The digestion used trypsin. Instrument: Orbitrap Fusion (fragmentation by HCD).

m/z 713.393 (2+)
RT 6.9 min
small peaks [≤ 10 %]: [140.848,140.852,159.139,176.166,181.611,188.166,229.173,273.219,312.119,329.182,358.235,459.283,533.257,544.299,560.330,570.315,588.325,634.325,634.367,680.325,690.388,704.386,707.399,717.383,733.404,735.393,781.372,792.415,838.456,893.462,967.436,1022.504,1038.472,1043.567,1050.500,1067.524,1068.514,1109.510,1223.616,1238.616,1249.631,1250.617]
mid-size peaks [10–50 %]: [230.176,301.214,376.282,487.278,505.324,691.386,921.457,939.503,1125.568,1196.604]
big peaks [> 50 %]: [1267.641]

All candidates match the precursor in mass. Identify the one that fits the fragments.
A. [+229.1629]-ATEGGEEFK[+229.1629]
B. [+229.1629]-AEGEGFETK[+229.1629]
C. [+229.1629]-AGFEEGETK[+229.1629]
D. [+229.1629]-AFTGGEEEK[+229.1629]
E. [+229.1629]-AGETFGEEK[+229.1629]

Pick E, [+229.1629]-AGETFGEEK[+229.1629].

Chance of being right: 99%
Assigned peaks: 376.282 -> y1, 505.324 -> y2, 634.367 -> y3, 691.386 -> y4, 838.456 -> y5, 939.503 -> y6, 1125.568 -> y8, 301.214 -> b1, 358.235 -> b2, 487.278 -> b3, 588.325 -> b4, 735.393 -> b5, 792.415 -> b6, 921.457 -> b7, 1050.500 -> b8, 570.315 -> b4-18, 717.383 -> b5-18, 273.219 -> a1, 459.283 -> a3, 560.330 -> a4, 707.399 -> a5, 893.462 -> a7, 1022.504 -> a8, 704.386 -> parent-18^2